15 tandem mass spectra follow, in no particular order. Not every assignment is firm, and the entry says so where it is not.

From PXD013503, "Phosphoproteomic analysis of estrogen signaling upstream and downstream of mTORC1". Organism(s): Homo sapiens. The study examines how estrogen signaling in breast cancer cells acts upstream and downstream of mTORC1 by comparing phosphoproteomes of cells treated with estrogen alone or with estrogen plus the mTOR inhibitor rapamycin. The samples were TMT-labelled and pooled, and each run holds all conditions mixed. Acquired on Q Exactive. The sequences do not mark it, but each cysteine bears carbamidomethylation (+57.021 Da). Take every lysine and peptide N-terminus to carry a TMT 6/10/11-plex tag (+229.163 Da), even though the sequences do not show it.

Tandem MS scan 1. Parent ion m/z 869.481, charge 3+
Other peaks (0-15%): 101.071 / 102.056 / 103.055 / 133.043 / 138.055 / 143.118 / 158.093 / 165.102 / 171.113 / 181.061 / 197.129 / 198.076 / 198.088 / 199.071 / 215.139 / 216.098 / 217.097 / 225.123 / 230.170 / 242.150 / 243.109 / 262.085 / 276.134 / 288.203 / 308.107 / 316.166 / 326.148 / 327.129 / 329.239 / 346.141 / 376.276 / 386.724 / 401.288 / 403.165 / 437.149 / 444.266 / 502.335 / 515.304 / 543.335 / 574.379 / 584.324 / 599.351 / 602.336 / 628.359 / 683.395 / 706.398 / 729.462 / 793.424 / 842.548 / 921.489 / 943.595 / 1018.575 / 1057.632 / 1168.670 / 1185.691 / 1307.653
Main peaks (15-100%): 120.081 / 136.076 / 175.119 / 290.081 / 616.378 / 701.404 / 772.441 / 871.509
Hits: {"VDASVAVFCEIQNTLINTLIR selected as M+1": "confident"}
Ion assignments: F immonium 120.08; b(6) 772.44; y(1) 175.12; b(7) 871.51; y(5) 616.38; b(5) 701.40; internal-CE 290.08; y(6) 729.46; cleaved tag 230.17; b(4) 602.34; y(2) 288.20; y(7) 842.55; internal-FCE 437.15; C(cam) immonium 133.04; internal-FC 308.11; internal-NT 216.10; E immonium 102.06; b(1) 329.24; Q immonium 101.07; y(4) 502.34; y(3) 401.29; b(2) 444.27; y(9) 1057.63; internal-TL-H2O 197.13; b(8) 1018.58; internal-NT-H2O 198.09; b(5)-H2O 683.40; internal-TL 215.14; y(5)-NH3 599.35; b(4)-H2O 584.32; internal-IQ 242.15; internal-CE-CO 262.09; y(10) 1185.69; y(8) 943.60; internal-CEI 403.17; b(10) 1307.65; internal-QN 243.11; y(10)-NH3 1168.67; internal-VA-CO 143.12; b(3) 515.30; internal-VA 171.11; y(1)-NH3 158.09

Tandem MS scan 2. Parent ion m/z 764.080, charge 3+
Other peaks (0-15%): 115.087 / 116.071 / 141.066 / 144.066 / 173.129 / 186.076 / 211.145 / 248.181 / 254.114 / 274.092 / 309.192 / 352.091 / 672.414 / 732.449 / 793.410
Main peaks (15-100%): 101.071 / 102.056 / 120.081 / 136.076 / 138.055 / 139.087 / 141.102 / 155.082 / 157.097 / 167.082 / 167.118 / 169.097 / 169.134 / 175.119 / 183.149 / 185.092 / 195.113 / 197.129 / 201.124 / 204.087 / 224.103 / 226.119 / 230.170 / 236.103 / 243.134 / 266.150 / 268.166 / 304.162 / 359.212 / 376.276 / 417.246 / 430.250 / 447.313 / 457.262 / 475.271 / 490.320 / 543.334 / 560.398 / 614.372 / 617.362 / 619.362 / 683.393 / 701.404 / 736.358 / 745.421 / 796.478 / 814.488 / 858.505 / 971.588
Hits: {"EALASLPSS(ph)PGLLQSLLER": "likely", "EALASLPS(ph)SPGLLQSLLER": "unlikely"}
Too few site-determining ions to place the modification firmly.
Ion assignments, taking the likeliest candidate: b(5) 701.40; b(5)-H2O 683.39; y(1) 175.12; cleaved tag 230.17; b(4) 614.37; b(3) 543.33; b(6)-H2O 796.48; y(5) 617.36; y(6) 745.42; y(7) 858.51; b(2) 430.25; b(6) 814.49; b(1) 359.21; Q immonium 101.07; y(3) 417.25; y(8) 971.59; y(2) 304.16; internal-PGL 268.17; E immonium 102.06; internal-PSS(ph) 352.09

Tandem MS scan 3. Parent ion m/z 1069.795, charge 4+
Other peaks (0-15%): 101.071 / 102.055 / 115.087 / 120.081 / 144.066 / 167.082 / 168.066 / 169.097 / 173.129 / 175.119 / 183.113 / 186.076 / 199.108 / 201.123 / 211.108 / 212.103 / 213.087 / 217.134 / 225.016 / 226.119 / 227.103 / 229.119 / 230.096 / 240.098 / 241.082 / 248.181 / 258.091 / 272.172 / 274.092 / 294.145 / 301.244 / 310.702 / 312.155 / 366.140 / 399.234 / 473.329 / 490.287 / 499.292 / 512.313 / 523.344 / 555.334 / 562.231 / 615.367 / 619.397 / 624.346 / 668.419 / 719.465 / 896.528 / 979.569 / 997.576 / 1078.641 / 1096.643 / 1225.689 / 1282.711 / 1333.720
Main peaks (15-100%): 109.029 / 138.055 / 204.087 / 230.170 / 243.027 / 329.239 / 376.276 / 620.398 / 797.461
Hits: no confident match

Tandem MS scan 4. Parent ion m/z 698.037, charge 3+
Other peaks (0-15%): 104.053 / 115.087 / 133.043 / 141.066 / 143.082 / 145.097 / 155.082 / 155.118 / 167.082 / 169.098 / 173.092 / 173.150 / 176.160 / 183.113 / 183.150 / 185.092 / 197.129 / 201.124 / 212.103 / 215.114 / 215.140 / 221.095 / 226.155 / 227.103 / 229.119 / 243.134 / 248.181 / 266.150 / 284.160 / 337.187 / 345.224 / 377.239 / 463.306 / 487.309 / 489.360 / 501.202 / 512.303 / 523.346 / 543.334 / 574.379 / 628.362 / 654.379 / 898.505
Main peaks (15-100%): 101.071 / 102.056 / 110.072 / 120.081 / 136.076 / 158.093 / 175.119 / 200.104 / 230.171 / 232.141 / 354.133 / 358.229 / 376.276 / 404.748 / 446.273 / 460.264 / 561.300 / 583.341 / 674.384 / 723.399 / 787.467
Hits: {"QPGAAS(ph)LTAAQLLDTLGR": "likely", "QPGAASLT(ph)AAQLLDTLGR": "unlikely"}
Too few site-determining ions to place the modification firmly.
Ion assignments, taking the likeliest candidate: cleaved tag 230.17; b(1) 358.23; y(4) 446.27; b(4) 583.34; y(1) 175.12; y(6) 674.38; y(5) 561.30; y(2) 232.14; Q immonium 101.07; y(7) 787.47; b(6)-H3PO4 723.40; internal-GAA 200.10; y(1)-NH3 158.09; b(5) 654.38; b(3) 512.30; y(3) 345.22; y(8)-NH3 898.51; y(2)-NH3 215.11

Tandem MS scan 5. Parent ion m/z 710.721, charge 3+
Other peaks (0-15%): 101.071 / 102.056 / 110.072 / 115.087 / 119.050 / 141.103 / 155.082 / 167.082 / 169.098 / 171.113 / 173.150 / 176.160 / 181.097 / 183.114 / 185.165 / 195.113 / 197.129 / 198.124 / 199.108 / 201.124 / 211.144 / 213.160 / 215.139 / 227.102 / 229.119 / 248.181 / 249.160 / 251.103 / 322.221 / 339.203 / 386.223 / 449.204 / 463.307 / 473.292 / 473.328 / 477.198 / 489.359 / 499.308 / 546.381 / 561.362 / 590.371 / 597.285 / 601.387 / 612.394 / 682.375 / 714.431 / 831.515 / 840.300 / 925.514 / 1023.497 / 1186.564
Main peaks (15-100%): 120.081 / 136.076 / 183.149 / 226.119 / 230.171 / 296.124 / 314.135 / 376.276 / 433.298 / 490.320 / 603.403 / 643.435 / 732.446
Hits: {"SS(ph)LLPTDYLVEINK": "likely", "S(ph)SLLPTDYLVEINK": "unlikely"}
Too few site-determining ions to place the modification firmly.
Ion assignments, taking the likeliest candidate: Y immonium 136.08; y(2) 490.32; cleaved tag 230.17; y(1) 376.28; internal-PTD 314.14; y(3) 603.40; y(4) 732.45; internal-LP-CO 183.15; internal-PTD-H2O 296.12; b(7) 1023.50; b(3)-H3PO4 499.31; internal-VE 229.12; b(4)-H3PO4 612.39; y(2)-NH3 473.29; y(5) 831.52; internal-VE-CO 201.12; internal-LV-CO 185.17; internal-PTDY 477.20; internal-LP 211.14; internal-PT 199.11; internal-PT-H2O 181.10; E immonium 102.06; b(8) 1186.56; internal-LV 213.16; b(3) 597.29; b(2)-H3PO4 386.22; internal-PT-CO 171.11; y(4)-H2O 714.43; b(7)-H3PO4 925.51

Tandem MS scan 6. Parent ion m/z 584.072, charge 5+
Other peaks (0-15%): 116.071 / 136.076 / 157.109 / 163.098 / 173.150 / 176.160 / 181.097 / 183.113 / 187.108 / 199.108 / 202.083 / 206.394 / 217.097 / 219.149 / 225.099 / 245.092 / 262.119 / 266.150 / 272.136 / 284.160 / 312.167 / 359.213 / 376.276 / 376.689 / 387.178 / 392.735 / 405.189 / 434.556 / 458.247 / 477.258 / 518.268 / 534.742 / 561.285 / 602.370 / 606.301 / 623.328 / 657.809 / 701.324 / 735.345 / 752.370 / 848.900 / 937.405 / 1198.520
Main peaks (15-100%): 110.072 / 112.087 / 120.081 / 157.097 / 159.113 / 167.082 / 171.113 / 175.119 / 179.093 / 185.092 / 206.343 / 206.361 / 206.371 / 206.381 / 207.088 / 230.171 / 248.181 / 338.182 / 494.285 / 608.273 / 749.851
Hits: {"ERERDHS(ph)PTPSVFNSDEERYR selected as M+1": "probable"}
Ion assignments: F immonium 120.08; H immonium 110.07; y(1) 175.12; internal-PS 185.09; internal-PT-CO 171.11; internal-PS-H2O 167.08; cleaved tag 230.17; internal-PS-CO 157.10; y(9)²⁺ 608.27; internal-SV-CO 159.11; y(12)²⁺ 749.85; R-NH3 immonium 112.09; y(2) 338.18; y(3) 494.29; y(5)²⁺ 376.69; y(11)²⁺ 701.32; internal-PSV-H2O 266.15; internal-PT-H2O 181.10; internal-PT 199.11; y(5) 752.37; b(7)-H3PO4²⁺ 561.29; y(4) 623.33; internal-PSV 284.16; internal-FN 262.12; y(9)-NH3 1198.52; b(5)²⁺ 458.25; y(1)-H2O 157.11; internal-SV 187.11; y(4)²⁺ 312.17; y(4)-NH3 606.30; y(10)²⁺ 657.81; y(8)²⁺ 534.74; y(3)-NH3 477.26; b(1) 359.21; y(5)-NH3 735.35; Y immonium 136.08; b(6)-NH3²⁺ 518.27; y(7)-NH3 937.41; y(14)²⁺ 848.90; internal-NS 202.08; internal-RD 272.14

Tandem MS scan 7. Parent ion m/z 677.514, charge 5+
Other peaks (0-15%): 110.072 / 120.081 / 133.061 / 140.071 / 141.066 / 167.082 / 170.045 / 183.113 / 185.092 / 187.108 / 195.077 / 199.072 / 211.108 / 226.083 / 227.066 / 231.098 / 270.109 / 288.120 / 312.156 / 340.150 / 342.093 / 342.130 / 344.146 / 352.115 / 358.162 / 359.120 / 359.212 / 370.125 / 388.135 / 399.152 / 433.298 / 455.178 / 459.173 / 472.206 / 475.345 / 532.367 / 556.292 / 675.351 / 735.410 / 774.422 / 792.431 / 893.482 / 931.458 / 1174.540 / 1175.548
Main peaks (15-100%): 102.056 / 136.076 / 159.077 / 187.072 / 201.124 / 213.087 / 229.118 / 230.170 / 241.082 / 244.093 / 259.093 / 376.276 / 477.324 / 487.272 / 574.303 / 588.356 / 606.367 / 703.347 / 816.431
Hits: {"EQSELDQDLDDVEEVEEEETGEETK selected as M+1": "confident"}
Ion assignments: y(1) 376.28; E immonium 102.06; y(2) 477.32; b(4) 703.35; y(3) 606.37; b(5) 816.43; cleaved tag 230.17; b(2) 487.27; y(3)-H2O 588.36; b(3) 574.30; internal-DQD 359.12; y(5) 792.43; internal-DLD 344.15; internal-ELD 358.16; b(6) 931.46; internal-EEE-H2O 370.13; b(3)-H2O 556.29; b(1) 359.21; internal-ETG 288.12; internal-ELD-H2O 340.15; y(5)-H2O 774.42; y(4) 735.41; internal-DLDD 459.17; internal-EEE 388.14; y(6) 893.48; a(4) 675.35; internal-LDQD 472.21; internal-ETG-H2O 270.11; b(8) M+1 1175.55; b(8) 1174.54

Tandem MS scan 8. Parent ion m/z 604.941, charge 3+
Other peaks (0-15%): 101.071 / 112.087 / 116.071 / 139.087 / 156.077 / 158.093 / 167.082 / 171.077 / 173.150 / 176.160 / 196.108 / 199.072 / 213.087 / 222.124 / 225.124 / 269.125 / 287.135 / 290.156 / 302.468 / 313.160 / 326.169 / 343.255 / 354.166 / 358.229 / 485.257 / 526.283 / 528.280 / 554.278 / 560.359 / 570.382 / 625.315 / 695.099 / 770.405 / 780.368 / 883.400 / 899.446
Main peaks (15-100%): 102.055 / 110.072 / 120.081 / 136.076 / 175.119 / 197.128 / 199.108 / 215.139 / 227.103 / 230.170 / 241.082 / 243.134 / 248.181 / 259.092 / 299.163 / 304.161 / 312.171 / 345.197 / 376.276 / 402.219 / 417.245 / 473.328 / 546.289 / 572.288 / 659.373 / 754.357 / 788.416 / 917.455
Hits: {"DGTS(ph)PEEEIEIER": "likely", "DGT(ph)SPEEEIEIER": "unlikely"}
Too few site-determining ions to place the modification firmly.
Ion assignments, taking the likeliest candidate: y(1) 175.12; E immonium 102.06; cleaved tag 230.17; y(4) 546.29; y(3) 417.25; y(5) 659.37; b(2) 402.22; y(2) 304.16; y(6) 788.42; y(7) 917.46; b(1) 345.20; y(4)-H2O 528.28; y(2)-NH3 287.14; y(1)-NH3 158.09; y(6)-H2O 770.41; b(3)-H2O 485.26; R-NH3 immonium 112.09; y(7)-H2O 899.45

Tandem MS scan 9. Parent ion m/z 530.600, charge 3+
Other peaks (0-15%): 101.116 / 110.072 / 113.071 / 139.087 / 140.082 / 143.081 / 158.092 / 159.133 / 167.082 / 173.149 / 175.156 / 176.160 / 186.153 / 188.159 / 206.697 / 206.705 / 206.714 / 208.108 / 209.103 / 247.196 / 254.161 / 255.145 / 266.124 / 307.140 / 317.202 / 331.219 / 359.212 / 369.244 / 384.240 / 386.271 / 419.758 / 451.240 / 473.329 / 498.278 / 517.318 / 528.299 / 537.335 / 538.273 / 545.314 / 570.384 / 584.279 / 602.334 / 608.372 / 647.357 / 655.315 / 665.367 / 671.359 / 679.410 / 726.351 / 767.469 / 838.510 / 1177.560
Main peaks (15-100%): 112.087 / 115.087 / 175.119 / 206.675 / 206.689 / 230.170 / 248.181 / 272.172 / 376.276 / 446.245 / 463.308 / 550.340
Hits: {"ESVGS(ph)RDSSK": "confident"}
Ion assignments: cleaved tag 230.17; y(1) 376.28; y(2) 463.31; y(3) 550.34; R-NH3 immonium 112.09; b(2) 446.25; b(3) 545.31; b(1) 359.21; y(4) 665.37; a(3) 517.32; b(4) 602.33; y(4)-H2O 647.36; a(1) 331.22; b(5)-H3PO4 671.36

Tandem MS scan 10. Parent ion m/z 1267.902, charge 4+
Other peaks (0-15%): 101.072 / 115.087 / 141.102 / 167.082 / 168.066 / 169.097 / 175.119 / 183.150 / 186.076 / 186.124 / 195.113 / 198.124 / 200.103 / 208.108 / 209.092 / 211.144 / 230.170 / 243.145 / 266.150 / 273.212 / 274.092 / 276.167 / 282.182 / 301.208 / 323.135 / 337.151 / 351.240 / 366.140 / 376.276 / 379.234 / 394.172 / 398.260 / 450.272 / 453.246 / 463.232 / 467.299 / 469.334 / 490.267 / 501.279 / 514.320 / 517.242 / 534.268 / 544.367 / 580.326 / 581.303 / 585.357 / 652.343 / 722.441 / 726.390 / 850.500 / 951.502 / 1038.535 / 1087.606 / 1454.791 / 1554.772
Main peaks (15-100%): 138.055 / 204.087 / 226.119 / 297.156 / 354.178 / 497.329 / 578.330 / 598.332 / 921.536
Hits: no confident match

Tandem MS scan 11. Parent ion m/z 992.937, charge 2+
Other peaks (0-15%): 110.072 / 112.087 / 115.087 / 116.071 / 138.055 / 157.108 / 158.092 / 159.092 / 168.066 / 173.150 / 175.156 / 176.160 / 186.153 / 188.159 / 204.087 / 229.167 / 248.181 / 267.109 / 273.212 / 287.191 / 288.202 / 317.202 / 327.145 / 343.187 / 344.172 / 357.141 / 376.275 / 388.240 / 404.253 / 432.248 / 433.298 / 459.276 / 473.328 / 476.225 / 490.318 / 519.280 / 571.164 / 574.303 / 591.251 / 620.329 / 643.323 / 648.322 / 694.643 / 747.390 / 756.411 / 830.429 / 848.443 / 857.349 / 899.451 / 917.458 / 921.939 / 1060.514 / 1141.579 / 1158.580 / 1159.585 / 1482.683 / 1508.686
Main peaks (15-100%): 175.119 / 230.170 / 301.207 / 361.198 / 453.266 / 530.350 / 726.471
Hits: {"AMSEVTS(ph)LHEDDWR": "probable"}
Ion assignments: y(2) 361.20; cleaved tag 230.17; b(1) 301.21; y(1) 175.12; b(4) 648.32; b(2) 432.25; b(5) 747.39; y(3) 476.23; a(1) 273.21; H immonium 110.07; y(2)-NH3 344.17; W immonium 159.09; R-NH3 immonium 112.09; y(1)-NH3 158.09; b(3) 519.28; y(1)-H2O 157.11; b(7)-H3PO4 917.46; a(4) 620.33; b(6) 848.44; a(2) 404.25; y(6) 857.35; y(2)-H2O 343.19; b(6)-H2O 830.43; y(4) 591.25; internal-HE 267.11

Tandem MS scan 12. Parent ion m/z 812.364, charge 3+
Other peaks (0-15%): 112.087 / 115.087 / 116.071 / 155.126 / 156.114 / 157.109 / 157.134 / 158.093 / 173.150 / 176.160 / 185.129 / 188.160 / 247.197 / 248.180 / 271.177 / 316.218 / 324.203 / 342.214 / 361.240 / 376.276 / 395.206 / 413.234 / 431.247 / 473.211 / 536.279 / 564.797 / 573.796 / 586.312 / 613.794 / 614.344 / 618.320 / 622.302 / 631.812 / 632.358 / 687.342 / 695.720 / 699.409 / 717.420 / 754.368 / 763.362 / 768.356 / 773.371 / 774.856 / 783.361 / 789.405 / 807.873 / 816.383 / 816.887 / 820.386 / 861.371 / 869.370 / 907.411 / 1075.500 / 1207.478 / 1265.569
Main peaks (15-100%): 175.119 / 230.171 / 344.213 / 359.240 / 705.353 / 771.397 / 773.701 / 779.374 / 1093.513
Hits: unidentified

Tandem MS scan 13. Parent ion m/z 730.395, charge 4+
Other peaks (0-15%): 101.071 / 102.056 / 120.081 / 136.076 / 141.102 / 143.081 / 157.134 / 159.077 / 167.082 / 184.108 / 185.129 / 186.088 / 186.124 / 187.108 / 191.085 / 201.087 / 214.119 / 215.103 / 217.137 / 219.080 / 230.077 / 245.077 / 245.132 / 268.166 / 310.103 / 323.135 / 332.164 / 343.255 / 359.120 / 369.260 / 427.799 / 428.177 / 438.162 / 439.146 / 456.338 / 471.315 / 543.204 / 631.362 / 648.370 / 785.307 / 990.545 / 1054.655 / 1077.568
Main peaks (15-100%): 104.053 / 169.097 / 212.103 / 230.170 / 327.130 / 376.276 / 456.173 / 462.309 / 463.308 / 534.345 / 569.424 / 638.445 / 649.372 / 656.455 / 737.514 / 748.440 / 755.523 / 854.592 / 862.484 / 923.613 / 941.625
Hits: {"ILLSVVSMLAEPNDESGANVDASK selected as M+1": "confident"}
Ion assignments: y(4) 649.37; M immonium 104.05; y(2) 463.31; y(3) 534.35; y(1) 376.28; b(7)-H2O 923.61; b(5) 755.52; b(4) 656.46; cleaved tag 230.17; internal-PND 327.13; b(4)-H2O 638.45; internal-PN 212.10; internal-SV-H2O 169.10; b(5)-H2O 737.51; b(7) 941.63; b(3) 569.42; b(6) 854.59; internal-EPND 456.17; y(5) 748.44; y(6) 862.48; internal-SV 187.11; internal-NV-CO 186.12; b(8)-H2O 1054.66; b(2) 456.34; internal-LA 185.13; internal-SM 219.08; internal-AE 201.09; b(1) 343.26; internal-LA-CO 157.13; internal-ND 230.08; internal-SML 332.16; y(8) 990.55; E immonium 102.06; internal-ML-CO 217.14; internal-AN 186.09; y(9) 1077.57; internal-PNDES 543.20; internal-SM-CO 191.09; internal-AS 159.08; y(4)-H2O 631.36; internal-ML 245.13; internal-VD 215.10; internal-PN-CO 184.11; internal-NV 214.12; internal-NDE 359.12; internal-DE 245.08

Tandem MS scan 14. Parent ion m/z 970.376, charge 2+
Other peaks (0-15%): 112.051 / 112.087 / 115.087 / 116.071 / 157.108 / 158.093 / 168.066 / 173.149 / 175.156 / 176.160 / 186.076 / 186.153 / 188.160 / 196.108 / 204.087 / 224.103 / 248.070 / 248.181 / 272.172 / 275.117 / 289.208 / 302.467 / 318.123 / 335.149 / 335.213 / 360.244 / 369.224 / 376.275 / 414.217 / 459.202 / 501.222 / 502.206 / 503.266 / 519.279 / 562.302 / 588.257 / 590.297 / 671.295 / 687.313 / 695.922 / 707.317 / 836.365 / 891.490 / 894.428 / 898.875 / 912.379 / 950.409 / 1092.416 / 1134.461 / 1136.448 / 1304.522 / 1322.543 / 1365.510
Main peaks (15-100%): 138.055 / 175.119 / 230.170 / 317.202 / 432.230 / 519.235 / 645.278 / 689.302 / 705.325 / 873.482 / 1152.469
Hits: unknown

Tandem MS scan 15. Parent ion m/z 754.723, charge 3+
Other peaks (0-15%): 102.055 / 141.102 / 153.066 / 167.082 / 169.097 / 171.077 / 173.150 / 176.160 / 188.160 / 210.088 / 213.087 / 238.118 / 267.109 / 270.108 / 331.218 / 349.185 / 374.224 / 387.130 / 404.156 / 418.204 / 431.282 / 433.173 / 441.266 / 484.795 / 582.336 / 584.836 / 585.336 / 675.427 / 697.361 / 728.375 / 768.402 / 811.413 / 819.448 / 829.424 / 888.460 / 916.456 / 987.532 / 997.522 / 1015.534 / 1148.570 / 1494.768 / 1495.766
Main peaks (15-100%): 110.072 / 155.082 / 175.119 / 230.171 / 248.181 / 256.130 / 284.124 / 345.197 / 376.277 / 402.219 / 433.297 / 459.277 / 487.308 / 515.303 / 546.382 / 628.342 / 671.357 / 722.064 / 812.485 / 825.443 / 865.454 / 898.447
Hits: {"DGIPVS(ph)SEAERHELGK": "possible", "DGIPVSS(ph)EAERHELGK": "possible"}
Too few site-determining ions to place the modification firmly.
Ion assignments, taking the likeliest candidate: b(3) 515.30; cleaved tag 230.17; a(3) 487.31; b(2) 402.22; b(1) 345.20; y(3) 546.38; y(2) 433.30; y(5) 812.49; y(13)-H3PO4²⁺ 825.44; precursor-H3PO4³⁺ 722.06; H immonium 110.07; y(1) 376.28; y(4) 675.43; E immonium 102.06; y(8)²⁺ M+1 585.34; y(6)²⁺ 484.80; y(8)²⁺ 584.84; a(2) 374.22